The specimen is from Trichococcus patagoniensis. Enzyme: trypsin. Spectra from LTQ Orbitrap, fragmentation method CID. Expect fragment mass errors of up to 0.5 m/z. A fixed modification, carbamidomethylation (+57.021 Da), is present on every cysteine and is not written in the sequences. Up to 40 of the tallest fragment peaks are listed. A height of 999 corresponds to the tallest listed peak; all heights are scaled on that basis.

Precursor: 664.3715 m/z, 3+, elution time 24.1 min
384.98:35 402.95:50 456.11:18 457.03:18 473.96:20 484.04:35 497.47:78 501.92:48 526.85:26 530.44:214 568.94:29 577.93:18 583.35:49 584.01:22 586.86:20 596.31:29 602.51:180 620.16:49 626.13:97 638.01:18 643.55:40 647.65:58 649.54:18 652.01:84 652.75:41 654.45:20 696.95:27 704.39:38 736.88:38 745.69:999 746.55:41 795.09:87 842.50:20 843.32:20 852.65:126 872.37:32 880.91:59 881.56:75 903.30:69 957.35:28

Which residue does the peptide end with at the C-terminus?
The residue is arginine (R).

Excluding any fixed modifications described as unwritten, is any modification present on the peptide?
No, there is none to report.

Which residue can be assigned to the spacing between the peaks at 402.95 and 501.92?
Taking the difference yields 98.97, in agreement with valine (V), residue mass 99.07.

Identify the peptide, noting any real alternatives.
DATDVPVKITPERPLPSR
Conf.: 99%

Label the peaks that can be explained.
b4-H2O = 384.98 | b4 = 402.95 | b5-H2O = 484.04 | b5 = 501.92 | y9 2+ = 526.85 | y14 3+ = 530.44 | y10 2+ = 583.35 | y16 3+ = 602.51 | y17 3+ = 626.13 | y12 2+ = 696.95 | y13 2+ = 745.69 | y14 2+ = 795.09 | y15 2+ = 852.65

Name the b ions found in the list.
b4 and b5.

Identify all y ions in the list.
y9, y10, y12, y13, y14, y15, y16 and y17.

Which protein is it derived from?
DEAD-box ATP-dependent RNA helicase CshA (cshA, A0A2T5IF61), residues 424 to 441.